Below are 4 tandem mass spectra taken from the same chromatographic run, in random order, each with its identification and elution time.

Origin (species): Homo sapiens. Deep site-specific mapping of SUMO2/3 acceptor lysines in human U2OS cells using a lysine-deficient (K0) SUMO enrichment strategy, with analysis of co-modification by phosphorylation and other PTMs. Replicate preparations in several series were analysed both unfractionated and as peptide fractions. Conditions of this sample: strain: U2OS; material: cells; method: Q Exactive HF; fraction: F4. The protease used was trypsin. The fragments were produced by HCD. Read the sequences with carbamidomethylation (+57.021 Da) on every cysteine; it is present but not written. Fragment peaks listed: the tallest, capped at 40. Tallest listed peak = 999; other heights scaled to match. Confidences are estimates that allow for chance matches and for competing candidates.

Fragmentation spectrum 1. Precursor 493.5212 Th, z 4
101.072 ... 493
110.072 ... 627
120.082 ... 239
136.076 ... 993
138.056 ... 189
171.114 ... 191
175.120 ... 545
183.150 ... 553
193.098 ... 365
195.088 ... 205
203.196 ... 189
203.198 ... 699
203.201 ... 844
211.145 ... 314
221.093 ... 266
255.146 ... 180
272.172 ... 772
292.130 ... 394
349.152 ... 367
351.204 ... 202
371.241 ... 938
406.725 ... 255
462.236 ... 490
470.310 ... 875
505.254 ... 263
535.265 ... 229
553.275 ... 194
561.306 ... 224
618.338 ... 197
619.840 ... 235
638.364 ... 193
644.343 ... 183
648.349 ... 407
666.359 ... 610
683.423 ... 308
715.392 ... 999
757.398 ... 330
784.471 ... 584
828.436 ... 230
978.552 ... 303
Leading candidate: IGYQVTAM[+15.9949]IGHTNVVVPR
Probability: 99%
Next best: none
Peak identities:
imm(Y)	136.076
y3	371.241
y4	470.310
y2	272.172
imm(H)	110.072
y7	784.471
y1	175.120
imm(Q)	101.072
b4	462.236
YQ internal	292.130
GYQ internal	349.152
GY-CO internal	193.098
y6	683.423
y9	978.552
GY internal	221.093
y11++	619.840
b5	561.306
GH internal	195.088
b2	171.114
b6-H2O	644.343
y2-NH3	255.146
RT: 48.3 min

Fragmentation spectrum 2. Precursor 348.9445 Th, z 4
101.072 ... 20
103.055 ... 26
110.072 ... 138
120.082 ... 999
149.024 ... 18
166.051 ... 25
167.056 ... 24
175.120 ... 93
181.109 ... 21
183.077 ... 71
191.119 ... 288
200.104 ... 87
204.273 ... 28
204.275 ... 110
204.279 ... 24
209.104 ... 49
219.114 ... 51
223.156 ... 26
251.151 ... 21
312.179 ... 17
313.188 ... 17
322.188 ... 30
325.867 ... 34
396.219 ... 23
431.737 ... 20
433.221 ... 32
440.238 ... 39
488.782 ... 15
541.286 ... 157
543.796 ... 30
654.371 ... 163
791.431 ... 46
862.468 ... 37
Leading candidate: AFAQIAHLTQHR
Probability: 99%
Next best: none
Peak identities:
imm(F)	120.082
a2	191.119
y5	654.371
y4	541.286
imm(H)	110.072
y1	175.120
AQ internal	200.104
b2	219.114
AH internal	209.104
y6	791.431
y3	440.238
y7	862.468
IAH internal	322.188
y9-NH3++	543.796
HL-CO internal	223.156
y6++	396.219
HL internal	251.151
AH-CO internal	181.109
y7++	431.737
imm(Q)	101.072
AQI internal	313.188
y2	312.179
RT: 34.0 min

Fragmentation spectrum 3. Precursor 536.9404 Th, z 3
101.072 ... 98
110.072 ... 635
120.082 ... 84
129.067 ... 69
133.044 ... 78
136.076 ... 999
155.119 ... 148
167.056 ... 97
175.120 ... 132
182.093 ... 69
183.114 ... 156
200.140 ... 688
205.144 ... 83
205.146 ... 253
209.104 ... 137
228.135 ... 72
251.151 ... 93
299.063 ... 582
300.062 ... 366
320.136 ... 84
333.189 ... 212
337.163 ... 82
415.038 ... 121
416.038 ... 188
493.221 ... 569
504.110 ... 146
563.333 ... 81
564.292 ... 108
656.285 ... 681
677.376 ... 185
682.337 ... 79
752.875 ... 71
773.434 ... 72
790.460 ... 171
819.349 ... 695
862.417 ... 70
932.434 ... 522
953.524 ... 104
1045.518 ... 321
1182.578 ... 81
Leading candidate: NLQAHLLYYCASR
Probability: 99%
Next best: none
Peak identities:
imm(Y)	136.076
y6	819.349
a2	200.140
y5	656.285
imm(H)	110.072
y4	493.221
y7	932.434
y8	1045.518
y3	333.189
b6	677.376
b7	790.460
AH internal	209.104
y1	175.120
b5	564.292
b8	953.524
imm(Q)	101.072
HL internal	251.151
y5-NH3++	320.136
QAH internal	337.163
y9	1182.578
y11-H2O++	682.337
imm(C(cam))	133.044
b2	228.135
b7-NH3	773.434
RT: 44.6 min

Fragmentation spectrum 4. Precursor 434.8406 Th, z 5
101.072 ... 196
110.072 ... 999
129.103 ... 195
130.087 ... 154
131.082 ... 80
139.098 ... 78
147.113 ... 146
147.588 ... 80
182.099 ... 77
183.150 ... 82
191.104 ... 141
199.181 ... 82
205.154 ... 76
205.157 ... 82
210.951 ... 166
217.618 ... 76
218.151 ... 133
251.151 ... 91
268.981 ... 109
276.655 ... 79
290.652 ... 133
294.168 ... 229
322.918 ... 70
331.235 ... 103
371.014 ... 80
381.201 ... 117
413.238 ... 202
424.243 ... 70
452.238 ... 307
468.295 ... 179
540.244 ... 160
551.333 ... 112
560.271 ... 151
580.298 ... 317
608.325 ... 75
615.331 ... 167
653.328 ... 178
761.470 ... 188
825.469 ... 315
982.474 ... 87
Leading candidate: RHSAQLSSDHIIPLM[+15.9949]HLAK
Probability: 99%
Next best: none
Peak identities:
imm(H)	110.072
b5	580.298
y7	825.469
b4	452.238
b2	294.168
y7++	413.238
imm(Q)	101.072
y1-H2O	129.103
y7-CH4SO	761.470
y4	468.295
y5	615.331
y1-NH3	130.087
b10++	560.271
y1	147.113
b3++	191.104
y2	218.151
b5++	290.652
b3	381.201
y5-CH4SO	551.333
y3	331.235
HI internal	251.151
b9	982.474
b2++	147.588
b3-H2O++	182.099
b4-H2O++	217.618
PLM[+15.9949]HL internal	608.325
a4	424.243
RT: 35.4 min